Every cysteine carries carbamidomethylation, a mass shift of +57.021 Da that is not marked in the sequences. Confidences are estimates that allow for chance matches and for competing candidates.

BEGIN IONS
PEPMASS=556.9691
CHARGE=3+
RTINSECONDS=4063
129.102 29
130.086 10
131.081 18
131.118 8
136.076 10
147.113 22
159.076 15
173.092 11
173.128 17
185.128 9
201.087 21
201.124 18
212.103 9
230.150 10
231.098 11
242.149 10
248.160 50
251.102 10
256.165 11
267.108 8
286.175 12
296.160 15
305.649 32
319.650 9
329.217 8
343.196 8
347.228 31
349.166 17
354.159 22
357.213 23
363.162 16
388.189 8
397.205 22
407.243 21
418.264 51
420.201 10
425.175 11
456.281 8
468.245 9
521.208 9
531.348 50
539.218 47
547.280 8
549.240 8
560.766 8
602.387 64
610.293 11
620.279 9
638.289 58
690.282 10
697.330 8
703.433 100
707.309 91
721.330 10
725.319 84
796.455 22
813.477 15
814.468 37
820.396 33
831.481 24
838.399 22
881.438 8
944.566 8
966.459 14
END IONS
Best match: SAEHNVSLQTALAVTK, probability 0.99
PTMs: none | Monoisotopic mass: 1667.8842 Da | Precursor mass error: +0.7 ppm | Cleavages seen: 13 of 15 | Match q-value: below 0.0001 | Species: Bacillus atrophaeus | Measured neutral mass: 1667.885 Da | Order not fixed by the main ion series: S1-A2, E3-H4
Fragment matches: {"147.113": "y1", "248.160": "y2", "347.228": "y3", "418.264": "y4", "531.348": "y5", "602.387": "y6", "703.433": "y7", "831.481": "y8", "944.566": "y9", "159.076": "b2", "425.175": "b4", "539.218": "b5", "638.289": "b6", "319.650": "b6 2+", "725.319": "b7", "363.162": "b7 2+", "838.399": "b8", "966.459": "b9", "129.102": "y1-H2O", "130.086": "y1-NH3", "230.150": "y2-H2O", "329.217": "y3-H2O", "201.124": "y4-NH3 2+", "813.477": "y8-H2O", "814.468": "y8-NH3", "407.243": "y8-H2O 2+", "521.208": "b5-H2O", "620.279": "b6-H2O", "707.309": "b7-H2O", "354.159": "b7-H2O 2+", "820.396": "b8-H2O", "560.766": "b11-H2O 2+", "131.081": "a2", "610.293": "a6", "173.092": "int(TA)", "185.128": "int(AL)", "201.087": "int(AE)", "242.149": "int(LQ)", "256.165": "int(ALA)", "267.108": "int(EH)", "286.175": "int(TAL)", "343.196": "int(LQT)", "357.213": "int(TALA)"}

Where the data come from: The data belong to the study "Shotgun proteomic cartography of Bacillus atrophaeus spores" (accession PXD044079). The origin of the sample is Bacillus atrophaeus ATCC 9372. The proteins underwent trypsin digestion. The instrument used was Q Exactive HF.